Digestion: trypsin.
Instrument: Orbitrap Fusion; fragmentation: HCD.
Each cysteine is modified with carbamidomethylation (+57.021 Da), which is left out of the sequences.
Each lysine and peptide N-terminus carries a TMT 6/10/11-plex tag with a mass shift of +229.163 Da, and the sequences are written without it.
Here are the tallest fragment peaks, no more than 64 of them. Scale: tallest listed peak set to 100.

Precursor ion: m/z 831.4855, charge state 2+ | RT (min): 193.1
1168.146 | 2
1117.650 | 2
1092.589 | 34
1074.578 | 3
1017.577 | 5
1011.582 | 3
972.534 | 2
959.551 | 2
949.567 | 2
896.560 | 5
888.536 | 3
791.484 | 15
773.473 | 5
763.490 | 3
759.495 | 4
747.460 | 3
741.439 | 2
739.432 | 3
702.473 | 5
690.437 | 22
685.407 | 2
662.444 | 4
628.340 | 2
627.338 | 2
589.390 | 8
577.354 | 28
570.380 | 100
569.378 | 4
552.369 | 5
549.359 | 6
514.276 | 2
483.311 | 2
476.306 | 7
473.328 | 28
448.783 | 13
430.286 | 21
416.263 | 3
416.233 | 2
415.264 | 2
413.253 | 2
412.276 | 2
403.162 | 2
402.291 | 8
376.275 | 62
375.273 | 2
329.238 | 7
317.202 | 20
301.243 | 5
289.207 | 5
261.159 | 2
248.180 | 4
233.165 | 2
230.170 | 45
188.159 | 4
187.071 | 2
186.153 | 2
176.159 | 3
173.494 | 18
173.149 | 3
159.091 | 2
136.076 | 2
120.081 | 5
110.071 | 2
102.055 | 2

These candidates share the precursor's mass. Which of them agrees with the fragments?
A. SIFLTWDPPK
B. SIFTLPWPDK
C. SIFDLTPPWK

SIFLTWDPPK (A).

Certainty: 0.99
Peak assignments:
376.275,y1
473.328,y2
570.380,y3
685.407,y4
972.534,y6
317.202,b1
430.286,b2
577.354,b3
690.437,b4
791.484,b5
1092.589,b7
552.369,y3-H2O
412.276,b2-H2O
773.473,b5-H2O
959.551,b6-H2O
1074.578,b7-H2O
289.207,a1
402.291,a2
549.359,a3
662.444,a4
763.490,a5
233.165,int. IF-CO
261.159,int. IF
403.162,int. TWD
120.081,imm F
159.091,imm W
230.170,cleaved tag